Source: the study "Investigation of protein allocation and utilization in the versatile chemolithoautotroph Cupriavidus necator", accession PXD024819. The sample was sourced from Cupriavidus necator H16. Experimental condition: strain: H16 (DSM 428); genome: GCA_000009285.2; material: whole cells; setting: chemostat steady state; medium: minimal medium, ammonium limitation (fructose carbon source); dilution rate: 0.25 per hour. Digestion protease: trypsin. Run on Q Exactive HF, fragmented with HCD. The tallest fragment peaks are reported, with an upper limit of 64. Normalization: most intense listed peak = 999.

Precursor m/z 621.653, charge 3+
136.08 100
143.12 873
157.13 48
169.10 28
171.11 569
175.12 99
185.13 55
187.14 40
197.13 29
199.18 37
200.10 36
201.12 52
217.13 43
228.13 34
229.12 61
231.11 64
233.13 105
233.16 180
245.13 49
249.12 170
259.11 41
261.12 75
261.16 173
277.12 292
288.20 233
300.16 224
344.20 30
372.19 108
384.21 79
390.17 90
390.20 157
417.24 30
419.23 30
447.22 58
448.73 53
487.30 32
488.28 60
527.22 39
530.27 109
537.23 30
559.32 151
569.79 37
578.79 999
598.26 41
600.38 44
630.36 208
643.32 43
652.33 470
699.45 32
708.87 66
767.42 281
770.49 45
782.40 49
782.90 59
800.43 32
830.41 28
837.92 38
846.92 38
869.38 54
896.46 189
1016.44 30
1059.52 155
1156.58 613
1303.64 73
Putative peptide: AVEFLFPYEHAAAELR 99%
Mods: none | Calculated monoisotopic mass: 1861.9363 Da | Matched intensity: 92% | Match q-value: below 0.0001 | From protein: 2-oxo-tetronate isomerase (otnI, Q0KBD1) | Residues: 31-46 | Species: Cupriavidus necator | Observed mass: 1861.937 Da | Order not shown by the fragments: A1-V2
Peak assignments: immonium Y 136.08 | a2 143.12 | b2 171.11 | y1 175.12 | int VE-28 201.12 | int FP-28 217.13 | int VE 229.12 | int PY-28 233.13 | int FL-28 233.16 | int FP 245.13 | int EF-28 249.12 | int EF-18 259.11 | int PY 261.12 | int FL 261.16 | int EF 277.12 | y2 288.20 | b3 300.16 | int EFL-18 372.19 | y7^2 384.21 | int PYE 390.17 | int EFL 390.20 | y3 417.24 | a4 419.23 | b4 447.22 | y8^2 448.73 | y4 488.28 | int PYEH 527.22 | y9^2 530.27 | int FPYE 537.23 | y5 559.32 | y10-18^2 569.79 | y10^2 578.79 | int PYEHA 598.26 | y6 630.36 | y11-18^2 643.32 | y11^2 652.33 | y12^2 708.87 | y7 767.42 | y13^2 782.40 | y13^2 13C 782.90 | y14-18^2 837.92 | y14^2 846.92 | y8 896.46 | y9 1059.52 | y10 1156.58 | y11 1303.64